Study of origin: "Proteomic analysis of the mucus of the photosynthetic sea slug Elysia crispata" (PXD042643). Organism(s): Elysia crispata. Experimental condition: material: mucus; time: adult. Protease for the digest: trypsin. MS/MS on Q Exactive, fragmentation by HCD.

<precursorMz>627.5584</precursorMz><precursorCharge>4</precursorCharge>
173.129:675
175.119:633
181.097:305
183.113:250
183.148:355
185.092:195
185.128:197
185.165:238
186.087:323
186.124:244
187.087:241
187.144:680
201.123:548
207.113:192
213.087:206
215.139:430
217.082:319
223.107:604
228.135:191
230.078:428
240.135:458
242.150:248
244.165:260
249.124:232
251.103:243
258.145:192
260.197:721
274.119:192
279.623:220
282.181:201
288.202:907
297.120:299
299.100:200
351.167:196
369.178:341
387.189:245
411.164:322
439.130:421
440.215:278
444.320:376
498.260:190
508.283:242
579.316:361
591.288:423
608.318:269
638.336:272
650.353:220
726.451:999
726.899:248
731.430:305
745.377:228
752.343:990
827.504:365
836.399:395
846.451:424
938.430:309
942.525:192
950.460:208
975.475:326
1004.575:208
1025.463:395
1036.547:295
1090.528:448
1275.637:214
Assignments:
185.09  b3-H2O²⁺
187.14  y3²⁺
240.14  b2-H2O
258.15  b2
260.20  y2
282.18  int PIA
369.18  b3-H2O
387.19  b3
444.32  y4
579.32  b5-H2O
650.35  b6-H2O
731.43  y7
846.45  y8
1090.53  y10
1275.64  y12
Best hit: EKEPIAANTDYGKDEDSAEALLK
Confidence: 90%
Cleavages seen: 9 of 22
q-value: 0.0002
Precursor neutral mass: 2506.204 Da
Order not shown by the fragments: E1-K2, P4-Y11, G12-K13, D14-E15, S17-E19, L22-K23